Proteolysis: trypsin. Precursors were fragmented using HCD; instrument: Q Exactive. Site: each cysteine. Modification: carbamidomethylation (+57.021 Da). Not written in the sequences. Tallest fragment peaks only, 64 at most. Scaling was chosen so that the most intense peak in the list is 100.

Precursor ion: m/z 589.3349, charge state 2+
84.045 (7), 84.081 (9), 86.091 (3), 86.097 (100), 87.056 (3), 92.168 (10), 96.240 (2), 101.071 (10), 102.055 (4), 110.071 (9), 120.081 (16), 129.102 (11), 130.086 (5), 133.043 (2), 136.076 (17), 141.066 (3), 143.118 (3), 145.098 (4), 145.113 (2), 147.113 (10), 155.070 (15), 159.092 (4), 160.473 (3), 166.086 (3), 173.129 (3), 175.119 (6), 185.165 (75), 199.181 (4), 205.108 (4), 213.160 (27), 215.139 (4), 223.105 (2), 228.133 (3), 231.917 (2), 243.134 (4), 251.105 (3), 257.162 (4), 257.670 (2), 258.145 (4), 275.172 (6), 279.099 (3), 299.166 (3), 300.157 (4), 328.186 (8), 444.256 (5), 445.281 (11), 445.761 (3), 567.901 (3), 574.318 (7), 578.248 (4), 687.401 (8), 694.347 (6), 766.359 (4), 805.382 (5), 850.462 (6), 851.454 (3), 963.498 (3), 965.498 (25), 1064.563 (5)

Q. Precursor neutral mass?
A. 1176.655 Da, calculated as (m/z − 1.00728) × 2.

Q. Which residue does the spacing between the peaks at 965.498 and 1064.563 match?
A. Here the gap is 99.065, a match for valine (V) with its residue mass of 99.068.

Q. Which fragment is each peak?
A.
ion	m/z
E-H2O immonium	84.045
K-NH3 immonium	84.081
L/I immonium	86.097
Q immonium	101.071
E immonium	102.055
y1-H2O	129.102
y1-NH3	130.086
Y immonium	136.076
y1	147.113
a2	185.165
b2	213.160
internal LE-CO	215.139
internal LE	243.134
internal DY-CO	251.105
y2-H2O	257.162
y2-NH3	258.145
y2	275.172
internal DY	279.099
internal LEG	300.157
b3	328.186
y4	445.281
y5	574.318
y6	687.401
y7	850.462
y8	965.498
y9	1064.563

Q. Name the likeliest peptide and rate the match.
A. LVDYLEGIQK
Certainty: 99%

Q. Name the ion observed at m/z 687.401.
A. m/z 687.401 = y6; the last 6 residues (LEGIQK), charge 1+.